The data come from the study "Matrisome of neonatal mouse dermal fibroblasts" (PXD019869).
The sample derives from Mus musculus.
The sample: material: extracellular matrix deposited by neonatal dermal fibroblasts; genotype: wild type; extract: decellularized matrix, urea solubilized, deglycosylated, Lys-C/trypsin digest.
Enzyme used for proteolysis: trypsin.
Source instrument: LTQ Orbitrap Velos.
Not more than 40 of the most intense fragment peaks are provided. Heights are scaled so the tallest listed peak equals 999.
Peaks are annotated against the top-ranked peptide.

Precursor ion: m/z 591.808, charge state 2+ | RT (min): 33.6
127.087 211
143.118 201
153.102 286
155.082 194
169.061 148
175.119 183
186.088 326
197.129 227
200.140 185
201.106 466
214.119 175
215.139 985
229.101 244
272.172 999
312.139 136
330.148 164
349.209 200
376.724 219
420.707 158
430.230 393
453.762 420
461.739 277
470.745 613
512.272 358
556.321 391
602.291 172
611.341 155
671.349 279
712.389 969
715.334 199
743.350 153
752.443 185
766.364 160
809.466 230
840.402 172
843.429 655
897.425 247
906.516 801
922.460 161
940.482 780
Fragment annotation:
349.209: y3 +TTK
512.272: y4 +Y
611.341: y5 +V
712.389: y6 +T
843.429: y7 +M
940.482: y8 +P
470.745: y8++
671.349: b6
461.739: y8-H2O++
215.139: a2
201.106: internal PM-CO
229.101: internal PM
312.139: internal PMT-H2O
330.148: internal PMT
Leading candidate: EIPMTVYTTK (firm)
Modifications: none
Monoisotopic mass: 1181.6002 Da
Bond coverage: 6 of 9
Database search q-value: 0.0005
Protein match: Periostin (Postn, Q62009)
Taxon: Mus musculus
Neutral mass: 1181.601 Da
Order taken from the database: E1-I2, T8-K10